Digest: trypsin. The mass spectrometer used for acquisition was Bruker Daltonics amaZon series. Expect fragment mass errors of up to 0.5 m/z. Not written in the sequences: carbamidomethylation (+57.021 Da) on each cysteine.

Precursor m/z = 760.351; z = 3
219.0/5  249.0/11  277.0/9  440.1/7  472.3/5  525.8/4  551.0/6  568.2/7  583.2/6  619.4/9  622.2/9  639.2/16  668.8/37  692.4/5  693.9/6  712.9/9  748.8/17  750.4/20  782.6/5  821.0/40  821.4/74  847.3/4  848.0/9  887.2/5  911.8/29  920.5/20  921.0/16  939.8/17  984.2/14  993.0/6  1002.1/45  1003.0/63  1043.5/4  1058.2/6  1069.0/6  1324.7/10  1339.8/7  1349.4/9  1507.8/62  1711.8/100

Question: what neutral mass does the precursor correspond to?
Subtract 1.00728 from the m/z and multiply the result by 3: 2278.031 Da.

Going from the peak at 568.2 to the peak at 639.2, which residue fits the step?
The difference is 71.0, which corresponds to alanine (A), residue mass 71.0.

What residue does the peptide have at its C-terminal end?
It is lysine (K).

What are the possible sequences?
{"FEYQATDSTPAEPEKIPMPK": "99%"}

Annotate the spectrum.
249.0 a2, 277.0 b2, 440.1 b3, 472.3 y4, 568.2 b4, 622.2 b5-NH3, 639.2 b5, 712.9 y13++, 821.0 y15++, 848.0 b15++, 911.8 y17-NH3++ or y17-H2O++, 920.5 y17++, 993.0 y18-H2O++, 1002.1 y18++, 1043.5 b9, 1711.8 y16

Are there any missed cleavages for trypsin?
Total missed: 1 (after K15).

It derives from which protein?
Ion-translocating oxidoreductase complex, subunit C (rnfC2, A0A975GSK6), residues 14 to 33.

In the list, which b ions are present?
b2, b3, b4, b5, b9 and b15.